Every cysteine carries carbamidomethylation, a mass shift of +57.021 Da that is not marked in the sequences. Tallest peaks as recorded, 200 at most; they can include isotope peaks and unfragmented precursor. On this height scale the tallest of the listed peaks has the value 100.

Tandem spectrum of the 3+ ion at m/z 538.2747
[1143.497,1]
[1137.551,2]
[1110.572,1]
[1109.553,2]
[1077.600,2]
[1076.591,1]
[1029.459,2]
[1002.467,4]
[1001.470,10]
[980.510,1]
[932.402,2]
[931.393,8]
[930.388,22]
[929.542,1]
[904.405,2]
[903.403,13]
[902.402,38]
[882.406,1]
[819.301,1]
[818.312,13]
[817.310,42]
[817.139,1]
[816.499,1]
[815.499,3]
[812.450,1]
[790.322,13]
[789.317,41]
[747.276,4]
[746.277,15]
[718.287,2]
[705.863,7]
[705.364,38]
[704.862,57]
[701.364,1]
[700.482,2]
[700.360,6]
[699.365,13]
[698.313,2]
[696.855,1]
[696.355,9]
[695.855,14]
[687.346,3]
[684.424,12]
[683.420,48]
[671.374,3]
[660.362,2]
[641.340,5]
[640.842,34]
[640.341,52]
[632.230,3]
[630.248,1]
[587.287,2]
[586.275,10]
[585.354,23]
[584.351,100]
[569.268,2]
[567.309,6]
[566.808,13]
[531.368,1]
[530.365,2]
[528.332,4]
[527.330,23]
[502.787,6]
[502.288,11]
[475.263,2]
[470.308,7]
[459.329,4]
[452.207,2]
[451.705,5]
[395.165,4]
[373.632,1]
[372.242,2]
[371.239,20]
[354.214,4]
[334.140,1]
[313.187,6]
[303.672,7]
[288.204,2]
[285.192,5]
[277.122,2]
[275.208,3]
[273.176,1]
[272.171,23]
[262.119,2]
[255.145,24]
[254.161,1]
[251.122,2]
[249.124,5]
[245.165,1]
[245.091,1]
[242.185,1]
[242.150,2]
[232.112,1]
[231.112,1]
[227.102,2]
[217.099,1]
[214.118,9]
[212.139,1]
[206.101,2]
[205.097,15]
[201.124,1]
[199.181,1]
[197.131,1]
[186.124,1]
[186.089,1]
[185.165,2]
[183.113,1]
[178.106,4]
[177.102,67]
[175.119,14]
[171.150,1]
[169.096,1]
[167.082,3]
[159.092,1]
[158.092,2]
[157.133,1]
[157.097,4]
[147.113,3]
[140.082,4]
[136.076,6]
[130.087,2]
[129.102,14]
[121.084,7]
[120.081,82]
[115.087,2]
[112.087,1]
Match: GFEFENAIVGGVVPR with a sodium ion in place of a proton (+21.982 Da); the site is not settled [fairly high]
From protein: Elongation factor G (fusA, Q8DVV4) | Taxon: Streptococcus mutans
Fragment annotation: 112.087 (imm. R-17) | 120.081 (imm. F) | 121.084 (imm. F 13C) | 129.102 (VG-28 internal) | 157.097 (VG internal) | 158.092 (y1-17) | 175.119 (y1) | 177.102 (a2) | 178.106 (a2 13C) | 186.089 (NA internal) | 186.124 (y3^2) | 205.097 (b2) | 206.101 (b2 13C) | 214.118 (VGG internal) | 254.161 (y2-18) | 255.145 (y2-17) | 272.171 (y2) | 273.176 (y2 13C) | 313.187 (VGGV internal) | 334.140 (b3) | 354.214 (y3-17) | 371.239 (y3) | 372.242 (y3 13C) | 470.308 (y4) | 527.330 (y5) | 528.332 (y5 13C) | 566.808 (y11^2) | 567.309 (y11^2 13C) | 584.351 (y6) | 585.354 (y6 13C) | 632.230 (b5) | 640.341 (y12^2) | 640.842 (y12^2 13C) | 641.340 (y12^2 13C2) | 683.420 (y7) | 684.424 (y7 13C) | 695.855 (y13-18^2) | 696.355 (y13-18^2 13C) | 696.855 (y13-18^2 13C2) | 704.862 (y13^2) | 705.364 (y13^2 13C) | 705.863 (y13^2 13C2) | 746.277 (b6) | 747.276 (b6 13C) | 789.317 (a7) | 790.322 (a7 13C) | 817.310 (b7) | 818.312 (b7 13C) | 902.402 (a8) | 903.403 (a8 13C) | 904.405 (a8 13C2) | 930.388 (b8) | 931.393 (b8 13C) | 932.402 (b8 13C2) | 1001.470 (a9) | 1002.467 (a9 13C) | 1029.459 (b9) | 1143.497 (b11)

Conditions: Organism(s): Streptococcus mutans serotype C. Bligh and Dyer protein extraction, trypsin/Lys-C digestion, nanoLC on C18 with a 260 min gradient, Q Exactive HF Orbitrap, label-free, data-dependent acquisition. Proteolysis: trypsin. Instrument = Q Exactive HF.